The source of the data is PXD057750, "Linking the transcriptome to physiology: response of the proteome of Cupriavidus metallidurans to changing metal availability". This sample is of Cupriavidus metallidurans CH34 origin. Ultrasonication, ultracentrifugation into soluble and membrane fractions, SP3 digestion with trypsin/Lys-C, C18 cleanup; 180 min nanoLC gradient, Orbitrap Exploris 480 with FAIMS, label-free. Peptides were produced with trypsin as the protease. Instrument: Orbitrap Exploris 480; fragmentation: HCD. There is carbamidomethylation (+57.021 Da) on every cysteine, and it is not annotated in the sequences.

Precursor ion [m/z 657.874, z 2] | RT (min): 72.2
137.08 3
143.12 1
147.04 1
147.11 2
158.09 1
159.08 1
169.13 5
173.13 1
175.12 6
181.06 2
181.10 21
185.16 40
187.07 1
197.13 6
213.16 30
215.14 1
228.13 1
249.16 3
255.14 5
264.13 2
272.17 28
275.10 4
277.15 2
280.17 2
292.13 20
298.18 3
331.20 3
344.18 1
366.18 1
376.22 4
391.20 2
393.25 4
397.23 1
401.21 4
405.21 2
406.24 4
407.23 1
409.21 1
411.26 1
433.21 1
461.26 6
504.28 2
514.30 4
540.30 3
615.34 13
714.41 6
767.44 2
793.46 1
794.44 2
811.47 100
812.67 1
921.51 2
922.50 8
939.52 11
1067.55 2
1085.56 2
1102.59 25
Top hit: VIYQPVTIEPR, confident
Modifications: none
Chemical formula: C61H99N15O17
Intensity explained: 86%
Backbone bonds with an ion: 9 of 10
Interpreted peaks:
| m/z | ion |
|---|---|
| 158.09 | y1-NH3 |
| 169.13 | int. PV-CO |
| 175.12 | y1 |
| 185.16 | a2 |
| 197.13 | int. PV |
| 213.16 | b2 |
| 215.14 | int. TI |
| 249.16 | int. IY-CO |
| 255.14 | y2-NH3 |
| 264.13 | int. YQ-CO |
| 272.17 | y2 |
| 277.15 | int. IY |
| 280.17 | int. PVT-H2O |
| 292.13 | int. YQ |
| 298.18 | int. PVT |
| 344.18 | int. TIE |
| 376.22 | b3 |
| 397.23 | y7-H2O²⁺ |
| 401.21 | y3 |
| 405.21 | int. IYQ |
| 406.24 | y7²⁺ |
| 411.26 | int. PVTI |
| 461.26 | y8-H2O²⁺ |
| 504.28 | b4 |
| 514.30 | y4 |
| 540.30 | int. PVTIE |
| 615.34 | y5 |
| 714.41 | y6 |
| 793.46 | y7-H2O |
| 794.44 | y7-NH3 |
| 811.47 | y7 |
| 921.51 | y8-H2O |
| 922.50 | y8-NH3 |
| 939.52 | y8 |
| 1085.56 | y9-NH3 |
| 1102.59 | y9 |